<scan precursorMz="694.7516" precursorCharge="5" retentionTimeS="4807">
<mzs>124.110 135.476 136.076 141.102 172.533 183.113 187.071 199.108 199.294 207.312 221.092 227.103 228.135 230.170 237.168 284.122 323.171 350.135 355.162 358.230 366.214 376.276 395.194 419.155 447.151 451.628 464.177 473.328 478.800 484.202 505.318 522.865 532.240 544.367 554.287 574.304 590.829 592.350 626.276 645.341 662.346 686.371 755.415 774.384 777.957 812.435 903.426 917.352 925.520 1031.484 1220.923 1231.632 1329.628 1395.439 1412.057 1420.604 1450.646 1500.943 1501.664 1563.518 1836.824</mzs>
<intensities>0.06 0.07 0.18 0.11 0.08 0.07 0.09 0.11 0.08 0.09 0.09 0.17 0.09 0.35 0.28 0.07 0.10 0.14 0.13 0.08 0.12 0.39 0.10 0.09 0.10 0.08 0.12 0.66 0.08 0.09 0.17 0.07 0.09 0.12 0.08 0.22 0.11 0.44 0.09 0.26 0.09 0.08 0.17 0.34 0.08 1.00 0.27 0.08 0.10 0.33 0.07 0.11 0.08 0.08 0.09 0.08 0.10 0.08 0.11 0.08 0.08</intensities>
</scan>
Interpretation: [+229.1629]-SEGAAEEQPEPAPAPEQEAAAPGPAAGGEAPK[+229.1629]
Confidence in the match: probable, 90%
Matched intensity: 41%
Protein: Brain acid soluble protein 1 (Basp1, Q91XV3)
Residues: 92-123
Species: Mus musculus
Measured neutral mass: 3468.722 Da
Residues whose order the peaks leave open: S1-A4, P9-A21, P22-E29
Peak labels:
cleaved tag 230.170
y2^2 237.168
internal APGP 323.171
internal EQP 355.162
y1 376.276
internal PEPA 395.194
y2 473.328
internal EEQP 484.202
y3 544.367
b4 574.304
y11^2 590.829
internal PEQEAA 626.276
b5 645.341
b6 774.384
b7 903.426
b8 1031.484

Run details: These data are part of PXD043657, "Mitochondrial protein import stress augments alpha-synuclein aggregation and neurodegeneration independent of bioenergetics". The sample originates from Mus musculus. Experimental condition: material: spinal cord, Triton X-100 insoluble fraction; extract: 0.5% Triton X-100 insoluble fraction. enzyme=trypsin. Instrument for these spectra: Orbitrap Fusion Lumos.